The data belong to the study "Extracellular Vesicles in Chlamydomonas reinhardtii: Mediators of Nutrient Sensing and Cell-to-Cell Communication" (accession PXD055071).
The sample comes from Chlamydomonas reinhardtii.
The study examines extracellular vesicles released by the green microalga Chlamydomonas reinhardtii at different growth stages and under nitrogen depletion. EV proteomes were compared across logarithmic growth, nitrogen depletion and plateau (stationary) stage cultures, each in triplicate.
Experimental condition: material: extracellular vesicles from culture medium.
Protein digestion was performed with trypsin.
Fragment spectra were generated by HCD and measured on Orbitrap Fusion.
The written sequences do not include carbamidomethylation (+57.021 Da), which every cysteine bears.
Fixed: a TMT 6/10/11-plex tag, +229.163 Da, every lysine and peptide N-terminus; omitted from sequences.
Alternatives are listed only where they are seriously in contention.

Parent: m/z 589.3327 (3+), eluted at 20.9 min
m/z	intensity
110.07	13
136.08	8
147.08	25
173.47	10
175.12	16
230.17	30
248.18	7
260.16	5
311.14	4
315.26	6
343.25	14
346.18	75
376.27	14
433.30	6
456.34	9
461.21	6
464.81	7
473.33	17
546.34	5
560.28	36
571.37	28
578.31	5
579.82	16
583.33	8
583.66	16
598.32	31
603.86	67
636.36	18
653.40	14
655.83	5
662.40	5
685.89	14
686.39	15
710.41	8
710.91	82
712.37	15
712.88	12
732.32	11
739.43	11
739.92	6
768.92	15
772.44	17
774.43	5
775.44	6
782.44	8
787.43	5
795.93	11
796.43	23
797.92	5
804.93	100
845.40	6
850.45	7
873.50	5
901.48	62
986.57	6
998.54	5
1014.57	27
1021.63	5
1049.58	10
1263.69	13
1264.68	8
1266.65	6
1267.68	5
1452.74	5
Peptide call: LLDKYDVN(deam)GNR, probability 0.99
Mods: deamidation on N8
Calculated monoisotopic mass: 1764.9776 Da
Error: -0.7 ppm
Share of listed intensity explained: 48%
From protein: EF-hand domain-containing protein (CHLRE_02g108900v5, A8I3M2)
Residues: 87-97
Organism: Chlamydomonas reinhardtii
Neutral mass: 1764.976 Da
Order not fixed by the main ion series: none
Ions assigned:
136.08 → immonium Y
175.12 → y1
230.17 → tag ion
315.26 → a1
343.25 → b1
346.18 → y3
456.34 → b2
461.21 → y4
464.81 → b4(2+)
546.34 → b5(2+)
560.28 → y5
571.37 → b3
583.33 → prec-H2O(3+)
583.66 → prec-NH3(3+)
598.32 → y8(2+)
603.86 → b6(2+)
653.40 → b7(2+)
655.83 → y9(2+)
710.91 → b8(2+)
712.37 → y10(2+)
739.43 → b9(2+)
787.43 → b10-H2O(2+)
796.43 → b10(2+)